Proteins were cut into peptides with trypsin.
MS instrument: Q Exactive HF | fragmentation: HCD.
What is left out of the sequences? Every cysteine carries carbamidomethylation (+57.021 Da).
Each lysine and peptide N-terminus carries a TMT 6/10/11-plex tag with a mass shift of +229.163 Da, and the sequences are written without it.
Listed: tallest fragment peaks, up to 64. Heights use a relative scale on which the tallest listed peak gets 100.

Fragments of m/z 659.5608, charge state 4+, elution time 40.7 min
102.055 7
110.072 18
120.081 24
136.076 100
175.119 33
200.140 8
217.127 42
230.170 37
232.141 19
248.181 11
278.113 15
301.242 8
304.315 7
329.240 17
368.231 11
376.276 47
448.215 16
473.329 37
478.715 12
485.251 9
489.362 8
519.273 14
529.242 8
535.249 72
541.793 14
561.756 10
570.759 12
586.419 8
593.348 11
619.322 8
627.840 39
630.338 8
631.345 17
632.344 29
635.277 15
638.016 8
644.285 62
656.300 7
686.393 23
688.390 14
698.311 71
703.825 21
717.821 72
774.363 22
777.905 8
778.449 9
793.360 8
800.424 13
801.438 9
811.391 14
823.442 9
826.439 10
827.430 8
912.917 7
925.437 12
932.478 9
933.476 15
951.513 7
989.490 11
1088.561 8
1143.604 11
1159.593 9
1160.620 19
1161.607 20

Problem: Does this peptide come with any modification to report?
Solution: No, there is none to report.

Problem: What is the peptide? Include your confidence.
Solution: CHEHYTTEFLYNLYSSEGR
P(correct): 99%

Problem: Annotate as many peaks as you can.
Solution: 102.06 (imm. E) | 110.07 (imm. H) | 120.08 (imm. F) | 136.08 (imm. Y) | 175.12 (y1) | 230.17 (cleaved tag) | 232.14 (y2) | 278.11 (int YN) | 448.22 (y4) | 478.72 (b5^2) | 529.24 (b6^2) | 535.25 (y5) | 570.76 (b7-18^2) | 635.28 (b8-18^2) | 644.29 (b8^2) | 656.30 (b3) | 698.31 (y6) | 717.82 (b9^2) | 774.36 (b10^2) | 793.36 (b4) | 811.39 (y7) | 912.92 (b12^2) | 925.44 (y8)

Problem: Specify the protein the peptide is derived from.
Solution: ATP-dependent 6-phosphofructokinase, liver type (Pfkl, P30835), residues 630 to 648.

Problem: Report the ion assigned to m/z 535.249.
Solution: For m/z 535.249, the assignment is y5: the last 5 residues (SSEGR), charge 1+.

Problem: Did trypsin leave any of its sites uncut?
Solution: Missed sites: 0.

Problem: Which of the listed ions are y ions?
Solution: y1, y2, y4, y5, y6, y7 and y8.